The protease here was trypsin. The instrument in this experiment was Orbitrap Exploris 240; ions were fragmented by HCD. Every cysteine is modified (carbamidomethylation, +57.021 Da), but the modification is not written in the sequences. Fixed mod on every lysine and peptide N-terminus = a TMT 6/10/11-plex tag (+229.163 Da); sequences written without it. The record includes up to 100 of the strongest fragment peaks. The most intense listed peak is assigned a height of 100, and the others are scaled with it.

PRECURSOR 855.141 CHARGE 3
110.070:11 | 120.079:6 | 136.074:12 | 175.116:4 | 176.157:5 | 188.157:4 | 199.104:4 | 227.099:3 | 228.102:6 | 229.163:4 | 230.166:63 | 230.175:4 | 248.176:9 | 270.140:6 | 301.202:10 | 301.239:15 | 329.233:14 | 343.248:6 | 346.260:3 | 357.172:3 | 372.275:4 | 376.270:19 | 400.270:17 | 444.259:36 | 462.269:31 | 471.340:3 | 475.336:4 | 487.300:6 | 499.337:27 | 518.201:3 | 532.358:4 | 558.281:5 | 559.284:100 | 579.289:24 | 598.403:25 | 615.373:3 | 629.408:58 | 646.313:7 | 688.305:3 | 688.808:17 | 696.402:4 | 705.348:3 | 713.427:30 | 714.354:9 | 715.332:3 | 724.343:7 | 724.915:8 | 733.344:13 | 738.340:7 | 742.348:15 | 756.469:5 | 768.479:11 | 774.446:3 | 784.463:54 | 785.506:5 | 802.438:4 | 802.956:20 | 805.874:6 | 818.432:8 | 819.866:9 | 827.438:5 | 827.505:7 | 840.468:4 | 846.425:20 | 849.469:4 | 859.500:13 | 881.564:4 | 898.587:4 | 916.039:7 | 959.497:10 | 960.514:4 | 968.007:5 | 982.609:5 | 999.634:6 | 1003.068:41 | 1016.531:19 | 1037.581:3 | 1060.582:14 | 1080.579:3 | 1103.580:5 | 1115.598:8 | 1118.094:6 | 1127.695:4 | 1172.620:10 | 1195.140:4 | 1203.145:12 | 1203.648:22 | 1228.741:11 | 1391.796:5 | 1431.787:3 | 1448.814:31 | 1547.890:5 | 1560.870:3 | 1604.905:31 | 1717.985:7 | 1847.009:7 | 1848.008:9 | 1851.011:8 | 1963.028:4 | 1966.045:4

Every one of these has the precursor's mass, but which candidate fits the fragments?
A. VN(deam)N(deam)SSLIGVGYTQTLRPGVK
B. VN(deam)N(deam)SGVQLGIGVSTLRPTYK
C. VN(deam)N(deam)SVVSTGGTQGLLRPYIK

A, sequence VN(deam)N(deam)SSLIGVGYTQTLRPGVK. In terms of matched b and y ions, the counts are 33 for A, 8 for B and 8 for C.

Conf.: secure, 99%
Annotation:
m/z 136.07: imm(Y)
m/z 230.17: whole tag
m/z 301.24: a1
m/z 329.23: b1
m/z 376.27: y1
m/z 444.26: b2
m/z 475.34: y2
m/z 532.36: y3
m/z 559.28: b3
m/z 629.41: y4
m/z 646.31: b4
m/z 696.40: y10^2
m/z 705.35: a5
m/z 715.33: b5-H2O
m/z 724.92: y11^2
m/z 733.34: b5
m/z 768.48: y5-NH3
m/z 774.45: y12^2
m/z 785.51: y5
m/z 802.96: y13^2
m/z 818.43: a6
m/z 846.43: b6
m/z 849.47: prec-NH3^3
m/z 859.50: y14^2
m/z 881.56: y6-NH3
m/z 898.59: y6
m/z 916.04: y15^2
m/z 959.50: b16-NH3^2
m/z 968.01: b16^2
m/z 982.61: y7-NH3
m/z 999.63: y7
m/z 1003.07: y17^2
m/z 1016.53: b8
m/z 1060.58: y18^2
m/z 1115.60: b9
m/z 1118.09: y19^2
m/z 1127.70: y8
m/z 1172.62: b10
m/z 1228.74: y9
m/z 1391.80: y10
m/z 1431.79: y11-NH3
m/z 1448.81: y11
m/z 1547.89: y12
m/z 1604.91: y13
m/z 1717.99: y14